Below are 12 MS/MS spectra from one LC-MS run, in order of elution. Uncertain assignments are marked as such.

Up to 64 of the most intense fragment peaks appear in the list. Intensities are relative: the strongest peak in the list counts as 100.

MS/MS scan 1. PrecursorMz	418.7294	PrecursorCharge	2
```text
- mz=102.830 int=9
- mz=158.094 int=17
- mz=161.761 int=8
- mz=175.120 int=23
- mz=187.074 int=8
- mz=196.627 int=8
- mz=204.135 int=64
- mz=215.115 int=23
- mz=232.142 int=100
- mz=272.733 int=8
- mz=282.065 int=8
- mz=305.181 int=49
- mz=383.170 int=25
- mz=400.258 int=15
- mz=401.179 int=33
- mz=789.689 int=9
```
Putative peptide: unassigned

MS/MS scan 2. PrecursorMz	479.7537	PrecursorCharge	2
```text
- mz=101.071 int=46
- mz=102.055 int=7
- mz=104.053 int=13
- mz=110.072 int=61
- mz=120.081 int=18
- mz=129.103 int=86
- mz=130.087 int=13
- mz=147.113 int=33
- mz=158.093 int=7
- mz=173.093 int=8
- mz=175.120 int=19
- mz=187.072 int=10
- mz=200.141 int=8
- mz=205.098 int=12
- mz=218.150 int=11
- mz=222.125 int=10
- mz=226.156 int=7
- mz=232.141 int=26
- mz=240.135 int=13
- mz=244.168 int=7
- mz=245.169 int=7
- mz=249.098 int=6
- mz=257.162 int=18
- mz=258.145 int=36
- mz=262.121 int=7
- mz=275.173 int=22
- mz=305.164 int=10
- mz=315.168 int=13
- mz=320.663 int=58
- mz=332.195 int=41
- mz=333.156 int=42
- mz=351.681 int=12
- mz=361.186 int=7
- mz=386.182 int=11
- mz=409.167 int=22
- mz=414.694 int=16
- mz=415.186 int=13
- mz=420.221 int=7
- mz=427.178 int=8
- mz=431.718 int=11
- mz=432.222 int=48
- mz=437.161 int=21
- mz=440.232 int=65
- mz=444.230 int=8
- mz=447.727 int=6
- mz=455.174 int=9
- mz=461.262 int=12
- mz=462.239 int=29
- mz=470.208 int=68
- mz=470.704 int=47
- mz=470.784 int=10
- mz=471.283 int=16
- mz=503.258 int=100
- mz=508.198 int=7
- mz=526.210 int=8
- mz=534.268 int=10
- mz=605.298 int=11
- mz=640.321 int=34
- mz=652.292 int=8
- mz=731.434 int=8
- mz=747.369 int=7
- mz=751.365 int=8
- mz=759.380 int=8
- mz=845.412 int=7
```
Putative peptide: IAQNAENAK
Assignment confidence: leaning
Peak labels: {"101.071": "Q immonium", "102.055": "E immonium", "129.103": "y1-18", "130.087": "y1-17", "147.113": "y1", "200.141": "y2-18", "218.150": "y2", "315.168": "y3-17", "332.195": "y3", "414.694": "y8-17^2+", "845.412": "y8"}

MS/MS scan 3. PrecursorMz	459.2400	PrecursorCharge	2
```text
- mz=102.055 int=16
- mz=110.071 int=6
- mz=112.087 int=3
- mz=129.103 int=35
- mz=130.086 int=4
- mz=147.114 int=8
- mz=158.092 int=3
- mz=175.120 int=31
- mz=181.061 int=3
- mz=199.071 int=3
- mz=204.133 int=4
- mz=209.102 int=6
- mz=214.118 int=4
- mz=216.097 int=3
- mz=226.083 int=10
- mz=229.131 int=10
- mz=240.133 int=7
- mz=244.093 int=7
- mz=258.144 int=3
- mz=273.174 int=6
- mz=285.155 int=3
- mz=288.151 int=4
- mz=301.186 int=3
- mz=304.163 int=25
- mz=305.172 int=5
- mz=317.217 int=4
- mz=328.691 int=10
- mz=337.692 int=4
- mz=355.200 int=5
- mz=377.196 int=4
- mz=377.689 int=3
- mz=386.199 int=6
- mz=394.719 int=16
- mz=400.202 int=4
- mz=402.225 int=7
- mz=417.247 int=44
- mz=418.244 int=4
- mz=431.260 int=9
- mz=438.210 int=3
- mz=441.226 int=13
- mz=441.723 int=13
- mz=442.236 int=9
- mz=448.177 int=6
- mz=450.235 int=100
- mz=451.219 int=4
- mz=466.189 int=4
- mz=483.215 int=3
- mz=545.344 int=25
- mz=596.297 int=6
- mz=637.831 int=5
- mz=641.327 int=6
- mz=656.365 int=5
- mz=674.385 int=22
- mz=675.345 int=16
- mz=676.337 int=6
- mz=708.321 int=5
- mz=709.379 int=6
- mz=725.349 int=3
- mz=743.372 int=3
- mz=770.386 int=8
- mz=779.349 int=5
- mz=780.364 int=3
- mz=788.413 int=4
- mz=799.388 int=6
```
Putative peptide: ENEKIER
Assignment confidence: fairly confident
Peak labels: {"102.055": "a1", "112.087": "R-17 immonium", "158.092": "y1-17", "175.120": "y1", "216.097": "a2", "226.083": "b2-18", "240.133": "int. EK-18", "244.093": "b2", "258.144": "int. EK", "273.174": "y4^2+", "304.163": "y2", "328.691": "y5-18^2+", "337.692": "y5^2+", "386.199": "y6-17^2+", "394.719": "y6^2+", "417.247": "y3", "450.235": "parent-18^2+", "483.215": "b4-18", "545.344": "y4", "596.297": "b5-18", "656.365": "y5-18", "674.385": "y5", "725.349": "b6-18"}

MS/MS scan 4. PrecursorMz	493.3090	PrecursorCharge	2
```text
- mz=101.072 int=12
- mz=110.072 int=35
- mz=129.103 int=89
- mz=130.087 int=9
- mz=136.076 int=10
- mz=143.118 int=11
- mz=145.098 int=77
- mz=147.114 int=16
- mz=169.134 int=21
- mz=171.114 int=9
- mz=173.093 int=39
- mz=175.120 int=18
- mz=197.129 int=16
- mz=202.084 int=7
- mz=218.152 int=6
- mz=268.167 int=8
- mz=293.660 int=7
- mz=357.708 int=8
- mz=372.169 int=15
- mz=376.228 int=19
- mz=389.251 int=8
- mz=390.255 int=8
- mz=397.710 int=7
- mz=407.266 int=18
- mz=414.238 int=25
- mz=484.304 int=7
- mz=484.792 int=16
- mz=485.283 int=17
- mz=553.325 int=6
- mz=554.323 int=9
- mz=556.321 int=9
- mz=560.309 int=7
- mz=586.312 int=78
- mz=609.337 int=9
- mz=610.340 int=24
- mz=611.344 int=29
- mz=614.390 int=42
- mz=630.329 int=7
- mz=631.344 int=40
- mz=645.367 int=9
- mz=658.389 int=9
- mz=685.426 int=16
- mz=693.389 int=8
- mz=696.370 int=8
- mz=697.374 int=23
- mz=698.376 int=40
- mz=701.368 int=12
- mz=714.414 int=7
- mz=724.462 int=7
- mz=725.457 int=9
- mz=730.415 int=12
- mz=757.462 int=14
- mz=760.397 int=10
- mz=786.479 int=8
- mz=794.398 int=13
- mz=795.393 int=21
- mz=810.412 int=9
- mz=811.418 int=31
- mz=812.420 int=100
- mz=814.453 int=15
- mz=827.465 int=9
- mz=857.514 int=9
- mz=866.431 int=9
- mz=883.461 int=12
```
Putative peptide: KVLNDGVLK
Assignment confidence: tentative
Close rivals: KELIAGIGGK - doubtful
The evidence is split between these peptides.
Peak labels, taking the likeliest candidate: {"129.103": "y1-18", "130.087": "y1-17", "147.114": "y1", "484.304": "parent-18^2+", "484.792": "parent-17^2+", "609.337": "b6-18", "645.367": "y6", "857.514": "y8"}

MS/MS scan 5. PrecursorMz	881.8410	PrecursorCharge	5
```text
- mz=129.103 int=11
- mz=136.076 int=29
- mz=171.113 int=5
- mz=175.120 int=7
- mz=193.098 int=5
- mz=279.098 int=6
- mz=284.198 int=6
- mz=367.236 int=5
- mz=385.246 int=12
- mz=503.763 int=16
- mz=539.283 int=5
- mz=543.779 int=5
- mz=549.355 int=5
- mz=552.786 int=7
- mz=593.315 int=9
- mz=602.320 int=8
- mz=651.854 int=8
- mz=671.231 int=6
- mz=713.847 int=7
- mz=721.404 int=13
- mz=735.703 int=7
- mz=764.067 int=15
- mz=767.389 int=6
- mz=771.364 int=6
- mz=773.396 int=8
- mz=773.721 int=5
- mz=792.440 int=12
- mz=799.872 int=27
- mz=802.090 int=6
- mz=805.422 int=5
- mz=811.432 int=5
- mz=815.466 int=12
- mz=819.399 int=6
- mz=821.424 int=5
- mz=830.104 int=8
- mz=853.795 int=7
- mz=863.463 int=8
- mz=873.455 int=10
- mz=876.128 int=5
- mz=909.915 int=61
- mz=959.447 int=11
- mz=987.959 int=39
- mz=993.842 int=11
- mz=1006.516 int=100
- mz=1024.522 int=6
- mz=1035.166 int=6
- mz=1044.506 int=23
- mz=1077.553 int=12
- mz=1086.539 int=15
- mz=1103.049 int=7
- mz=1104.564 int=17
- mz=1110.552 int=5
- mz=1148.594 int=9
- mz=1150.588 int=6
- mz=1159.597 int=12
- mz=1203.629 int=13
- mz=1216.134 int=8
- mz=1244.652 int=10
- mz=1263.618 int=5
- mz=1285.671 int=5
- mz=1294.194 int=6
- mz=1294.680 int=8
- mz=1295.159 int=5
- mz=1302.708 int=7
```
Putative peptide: not identified

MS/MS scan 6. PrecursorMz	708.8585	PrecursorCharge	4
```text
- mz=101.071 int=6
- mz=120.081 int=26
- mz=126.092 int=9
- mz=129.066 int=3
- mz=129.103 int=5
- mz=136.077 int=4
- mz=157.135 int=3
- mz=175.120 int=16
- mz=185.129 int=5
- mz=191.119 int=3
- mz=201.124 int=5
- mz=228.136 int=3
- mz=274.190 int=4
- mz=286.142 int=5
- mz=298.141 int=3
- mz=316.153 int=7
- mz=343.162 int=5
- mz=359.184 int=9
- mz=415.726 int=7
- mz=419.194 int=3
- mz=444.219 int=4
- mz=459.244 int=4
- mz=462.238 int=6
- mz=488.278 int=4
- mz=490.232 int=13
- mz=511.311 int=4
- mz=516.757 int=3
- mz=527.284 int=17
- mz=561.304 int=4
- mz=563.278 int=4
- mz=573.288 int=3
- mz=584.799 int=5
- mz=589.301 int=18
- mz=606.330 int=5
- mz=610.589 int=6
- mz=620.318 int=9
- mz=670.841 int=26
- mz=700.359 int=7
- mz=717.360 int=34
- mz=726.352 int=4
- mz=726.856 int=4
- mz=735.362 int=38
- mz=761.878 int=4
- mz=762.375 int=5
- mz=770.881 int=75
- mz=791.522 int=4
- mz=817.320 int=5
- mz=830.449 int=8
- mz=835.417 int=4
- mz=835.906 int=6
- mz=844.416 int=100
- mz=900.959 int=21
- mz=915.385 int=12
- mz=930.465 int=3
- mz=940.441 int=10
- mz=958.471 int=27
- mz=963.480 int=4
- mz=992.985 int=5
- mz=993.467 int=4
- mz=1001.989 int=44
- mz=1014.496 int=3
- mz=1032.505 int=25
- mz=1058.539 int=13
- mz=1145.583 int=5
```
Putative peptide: (+42.01)-KDGFVQISDIFAETADQEREHAKR
Assignment confidence: fairly confident
Close rivals: K(+42.01)DGFVQISDIFAETADQEREHAKR - doubtful
Localization is not certain.
Peak labels, taking the likeliest candidate: {"101.071": "Q immonium", "120.081": "F immonium", "175.120": "y1", "201.124": "int. IS", "228.136": "int. VQ", "286.142": "b2", "298.141": "int. ISD-18", "316.153": "int. ISD", "343.162": "b3", "359.184": "b6^2+", "415.726": "b7^2+", "419.194": "int. DGFV", "459.244": "b8^2+", "462.238": "a4", "490.232": "b4", "511.311": "y4", "516.757": "b9^2+", "527.284": "y8^2+", "561.304": "a5", "563.278": "y14^3+", "584.799": "y9^2+", "589.301": "b5", "620.318": "y10^2+", "670.841": "y11^2+", "717.360": "b6", "726.352": "y12-18^2+", "726.856": "y12-17^2+", "735.362": "y12^2+", "761.878": "y13-18^2+", "762.375": "y13-17^2+", "770.881": "y13^2+", "830.449": "b7", "835.417": "y14-18^2+", "835.906": "y14-17^2+", "844.416": "y14^2+", "900.959": "y15^2+", "958.471": "y16^2+", "992.985": "y17-18^2+", "993.467": "y17-17^2+", "1001.989": "y17^2+", "1014.496": "b9-18", "1032.505": "b9", "1058.539": "y18^2+", "1145.583": "b10"}

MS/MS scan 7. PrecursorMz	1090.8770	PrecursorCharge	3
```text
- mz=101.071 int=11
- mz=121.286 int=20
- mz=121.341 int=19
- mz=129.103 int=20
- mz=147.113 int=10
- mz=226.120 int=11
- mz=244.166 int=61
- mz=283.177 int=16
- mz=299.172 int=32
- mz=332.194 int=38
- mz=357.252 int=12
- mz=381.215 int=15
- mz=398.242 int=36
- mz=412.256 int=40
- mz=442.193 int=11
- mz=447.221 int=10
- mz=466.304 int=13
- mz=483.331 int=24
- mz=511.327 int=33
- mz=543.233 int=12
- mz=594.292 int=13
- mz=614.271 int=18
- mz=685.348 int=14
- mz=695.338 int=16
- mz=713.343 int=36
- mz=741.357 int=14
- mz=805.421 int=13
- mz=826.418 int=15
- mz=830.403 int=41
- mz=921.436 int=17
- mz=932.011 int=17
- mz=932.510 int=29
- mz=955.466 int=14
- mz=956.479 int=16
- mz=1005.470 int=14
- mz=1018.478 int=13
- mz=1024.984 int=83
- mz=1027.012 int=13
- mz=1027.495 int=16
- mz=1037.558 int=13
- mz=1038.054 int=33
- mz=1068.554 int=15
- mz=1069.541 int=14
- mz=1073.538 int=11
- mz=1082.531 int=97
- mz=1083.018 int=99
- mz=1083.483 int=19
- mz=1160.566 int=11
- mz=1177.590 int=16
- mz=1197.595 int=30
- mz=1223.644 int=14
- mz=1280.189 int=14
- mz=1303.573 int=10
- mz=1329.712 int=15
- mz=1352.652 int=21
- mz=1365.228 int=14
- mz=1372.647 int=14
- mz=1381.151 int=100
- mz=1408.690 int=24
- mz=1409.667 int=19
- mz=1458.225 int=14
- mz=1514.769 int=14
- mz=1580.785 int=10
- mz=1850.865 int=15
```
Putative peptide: no reliable match
Seems to contain ions of: GQYGHAVIEIEPNPGKGYEFVNSITGGVIPK, charge 3, m/z 1090.90; its peaks: y1 147.113, y2 244.166, y3 357.252, b5 543.233, b6 614.271, b8 826.418, b9 955.466, b10 1068.554, b11 1197.595, b13 1408.690

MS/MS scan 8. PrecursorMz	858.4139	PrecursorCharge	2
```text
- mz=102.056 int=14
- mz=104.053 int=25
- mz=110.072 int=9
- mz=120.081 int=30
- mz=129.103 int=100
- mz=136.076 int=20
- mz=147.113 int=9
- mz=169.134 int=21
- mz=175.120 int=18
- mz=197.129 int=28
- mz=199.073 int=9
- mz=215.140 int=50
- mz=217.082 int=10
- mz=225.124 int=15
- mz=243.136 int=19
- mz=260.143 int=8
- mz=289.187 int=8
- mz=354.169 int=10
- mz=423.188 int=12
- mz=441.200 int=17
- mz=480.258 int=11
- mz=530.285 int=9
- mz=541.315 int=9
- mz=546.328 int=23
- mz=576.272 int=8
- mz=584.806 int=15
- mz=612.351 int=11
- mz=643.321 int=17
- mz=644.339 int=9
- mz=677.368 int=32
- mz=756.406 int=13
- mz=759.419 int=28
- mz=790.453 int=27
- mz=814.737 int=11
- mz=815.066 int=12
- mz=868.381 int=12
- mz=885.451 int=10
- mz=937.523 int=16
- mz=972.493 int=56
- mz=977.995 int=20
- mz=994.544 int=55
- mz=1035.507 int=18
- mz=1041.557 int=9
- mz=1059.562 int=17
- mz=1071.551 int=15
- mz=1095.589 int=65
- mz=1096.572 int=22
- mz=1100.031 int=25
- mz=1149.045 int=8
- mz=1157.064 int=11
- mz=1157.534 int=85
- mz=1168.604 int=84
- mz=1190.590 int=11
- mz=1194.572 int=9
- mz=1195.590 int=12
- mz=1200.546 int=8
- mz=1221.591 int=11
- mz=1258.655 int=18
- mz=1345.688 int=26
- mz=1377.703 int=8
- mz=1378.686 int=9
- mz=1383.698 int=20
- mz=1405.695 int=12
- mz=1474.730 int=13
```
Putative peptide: no peptide assigned

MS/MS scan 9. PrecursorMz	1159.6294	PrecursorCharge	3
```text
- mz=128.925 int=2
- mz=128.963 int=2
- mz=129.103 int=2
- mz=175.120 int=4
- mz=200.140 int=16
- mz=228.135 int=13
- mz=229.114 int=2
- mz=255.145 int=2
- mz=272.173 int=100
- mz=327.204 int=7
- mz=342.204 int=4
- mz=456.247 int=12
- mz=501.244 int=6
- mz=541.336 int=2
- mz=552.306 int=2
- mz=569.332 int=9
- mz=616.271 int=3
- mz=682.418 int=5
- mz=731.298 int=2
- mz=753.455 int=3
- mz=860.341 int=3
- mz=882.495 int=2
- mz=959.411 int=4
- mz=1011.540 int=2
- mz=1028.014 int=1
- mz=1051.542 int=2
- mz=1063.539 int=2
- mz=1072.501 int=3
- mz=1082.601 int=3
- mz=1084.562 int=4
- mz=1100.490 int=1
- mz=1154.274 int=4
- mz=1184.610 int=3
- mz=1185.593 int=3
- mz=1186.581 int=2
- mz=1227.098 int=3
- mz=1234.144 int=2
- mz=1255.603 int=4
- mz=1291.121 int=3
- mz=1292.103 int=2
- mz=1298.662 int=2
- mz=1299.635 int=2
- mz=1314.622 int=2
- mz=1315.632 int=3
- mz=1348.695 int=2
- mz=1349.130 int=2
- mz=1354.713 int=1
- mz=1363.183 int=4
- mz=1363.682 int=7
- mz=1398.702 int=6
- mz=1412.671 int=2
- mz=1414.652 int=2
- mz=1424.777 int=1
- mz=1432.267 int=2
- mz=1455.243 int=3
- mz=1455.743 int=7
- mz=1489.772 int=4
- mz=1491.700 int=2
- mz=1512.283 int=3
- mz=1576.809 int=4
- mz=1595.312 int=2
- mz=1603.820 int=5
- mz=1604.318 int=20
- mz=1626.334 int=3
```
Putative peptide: no reliable match
Seems to contain ions of: NIVELLAEEVNKAGGINGNKVELIVEDDGGDPR, charge 3, m/z 1159.61; its peaks: y1 175.120, b2 228.135, y2 272.173, b3 327.204, b4 456.247, y5 501.244, b5 569.332, y6 616.271, b6 682.418, y7 731.298, b7 753.455, y8 860.341, b8 882.495, y9 959.411, b9 1011.540, y12 1314.622

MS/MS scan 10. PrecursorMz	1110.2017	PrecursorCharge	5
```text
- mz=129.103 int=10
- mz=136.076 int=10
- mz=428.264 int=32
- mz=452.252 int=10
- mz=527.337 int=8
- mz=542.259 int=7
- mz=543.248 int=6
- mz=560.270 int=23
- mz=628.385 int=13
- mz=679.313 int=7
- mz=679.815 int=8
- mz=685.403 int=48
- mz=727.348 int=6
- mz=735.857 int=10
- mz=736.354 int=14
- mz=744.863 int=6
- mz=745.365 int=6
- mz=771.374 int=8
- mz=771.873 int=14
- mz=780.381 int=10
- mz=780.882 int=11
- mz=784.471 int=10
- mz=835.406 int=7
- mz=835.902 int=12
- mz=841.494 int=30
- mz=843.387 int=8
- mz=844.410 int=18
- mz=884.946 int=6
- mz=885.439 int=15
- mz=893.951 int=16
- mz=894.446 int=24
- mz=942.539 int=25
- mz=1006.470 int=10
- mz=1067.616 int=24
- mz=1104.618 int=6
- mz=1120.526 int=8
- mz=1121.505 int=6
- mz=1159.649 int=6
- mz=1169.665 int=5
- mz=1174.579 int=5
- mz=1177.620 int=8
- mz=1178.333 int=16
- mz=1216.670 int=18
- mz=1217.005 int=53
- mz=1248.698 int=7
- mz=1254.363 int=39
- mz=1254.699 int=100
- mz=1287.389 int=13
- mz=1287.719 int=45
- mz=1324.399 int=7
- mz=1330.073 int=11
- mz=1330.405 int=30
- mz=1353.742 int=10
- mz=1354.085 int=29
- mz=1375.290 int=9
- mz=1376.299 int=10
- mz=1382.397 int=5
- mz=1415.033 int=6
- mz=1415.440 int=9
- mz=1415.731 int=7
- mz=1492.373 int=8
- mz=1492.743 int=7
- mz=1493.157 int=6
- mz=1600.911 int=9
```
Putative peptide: unassigned

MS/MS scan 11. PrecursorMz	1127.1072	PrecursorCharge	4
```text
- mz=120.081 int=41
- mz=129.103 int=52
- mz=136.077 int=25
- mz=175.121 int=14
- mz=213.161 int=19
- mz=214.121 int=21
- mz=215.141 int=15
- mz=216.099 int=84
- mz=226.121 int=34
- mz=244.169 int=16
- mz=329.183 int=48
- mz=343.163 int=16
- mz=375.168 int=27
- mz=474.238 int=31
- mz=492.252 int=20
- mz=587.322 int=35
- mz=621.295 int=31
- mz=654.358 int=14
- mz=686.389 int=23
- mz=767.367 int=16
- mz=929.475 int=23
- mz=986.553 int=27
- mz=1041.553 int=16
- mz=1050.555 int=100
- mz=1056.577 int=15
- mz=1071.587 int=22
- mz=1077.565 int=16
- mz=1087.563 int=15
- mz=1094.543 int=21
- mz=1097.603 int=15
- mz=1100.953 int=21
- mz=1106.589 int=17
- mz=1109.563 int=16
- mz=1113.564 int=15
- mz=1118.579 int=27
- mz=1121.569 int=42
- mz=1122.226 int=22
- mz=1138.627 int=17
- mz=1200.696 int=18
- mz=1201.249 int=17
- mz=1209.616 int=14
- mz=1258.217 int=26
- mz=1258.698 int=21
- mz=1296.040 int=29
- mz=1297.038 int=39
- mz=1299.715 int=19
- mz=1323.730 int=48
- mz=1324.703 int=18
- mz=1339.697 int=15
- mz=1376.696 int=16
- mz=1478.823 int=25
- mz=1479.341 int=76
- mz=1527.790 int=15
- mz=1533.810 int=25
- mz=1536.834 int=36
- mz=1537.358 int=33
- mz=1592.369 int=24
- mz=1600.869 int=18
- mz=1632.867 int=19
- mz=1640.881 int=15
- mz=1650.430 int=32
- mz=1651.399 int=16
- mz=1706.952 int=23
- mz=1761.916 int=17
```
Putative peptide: unidentified

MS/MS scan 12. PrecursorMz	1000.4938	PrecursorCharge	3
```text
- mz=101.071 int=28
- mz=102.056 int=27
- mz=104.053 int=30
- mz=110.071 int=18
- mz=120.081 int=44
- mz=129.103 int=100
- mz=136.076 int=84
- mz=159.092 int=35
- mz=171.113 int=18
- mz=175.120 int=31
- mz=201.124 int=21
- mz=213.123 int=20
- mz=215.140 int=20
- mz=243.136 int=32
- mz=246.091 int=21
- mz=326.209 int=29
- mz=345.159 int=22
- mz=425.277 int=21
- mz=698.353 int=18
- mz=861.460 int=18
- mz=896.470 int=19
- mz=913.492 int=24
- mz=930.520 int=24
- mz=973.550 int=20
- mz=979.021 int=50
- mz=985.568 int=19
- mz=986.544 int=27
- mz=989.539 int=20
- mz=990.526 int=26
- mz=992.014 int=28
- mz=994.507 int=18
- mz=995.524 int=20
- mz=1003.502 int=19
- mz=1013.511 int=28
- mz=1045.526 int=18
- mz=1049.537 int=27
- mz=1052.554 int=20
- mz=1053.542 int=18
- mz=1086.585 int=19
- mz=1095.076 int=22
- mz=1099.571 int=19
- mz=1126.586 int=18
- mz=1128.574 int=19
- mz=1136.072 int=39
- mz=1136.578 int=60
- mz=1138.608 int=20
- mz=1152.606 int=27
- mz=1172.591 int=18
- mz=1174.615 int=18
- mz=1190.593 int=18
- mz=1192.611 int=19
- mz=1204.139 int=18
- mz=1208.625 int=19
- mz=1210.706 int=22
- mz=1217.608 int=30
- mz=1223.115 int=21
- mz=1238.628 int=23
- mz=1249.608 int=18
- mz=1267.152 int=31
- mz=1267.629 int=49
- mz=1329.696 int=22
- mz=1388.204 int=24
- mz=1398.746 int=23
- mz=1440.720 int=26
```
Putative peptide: LGANEAPPAIMSMYLGEQLTDVFEQFK
Assignment confidence: tentative
Peak labels: {"101.071": "Q immonium", "102.056": "E immonium", "104.053": "M immonium", "120.081": "F immonium", "129.103": "y1-18", "136.076": "Y immonium", "171.113": "b2", "698.353": "y5", "994.507": "parent-18^3+", "1013.511": "y8", "1126.586": "y9", "1249.608": "y22-17^2+", "1440.720": "y12"}

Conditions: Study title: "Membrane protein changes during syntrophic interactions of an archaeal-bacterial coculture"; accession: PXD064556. Organisms in this study: Nitratidesulfovibrio vulgaris str. Hildenborough and Methanococcus maripaludis S2. Experimental condition: material: whole cells; medium: CCMA medium, anaerobic, 37 °C; time: stationary phase. The proteins underwent trypsin digestion. The mass spectrometer used was Orbitrap Exploris 480, with HCD as the fragmentation method.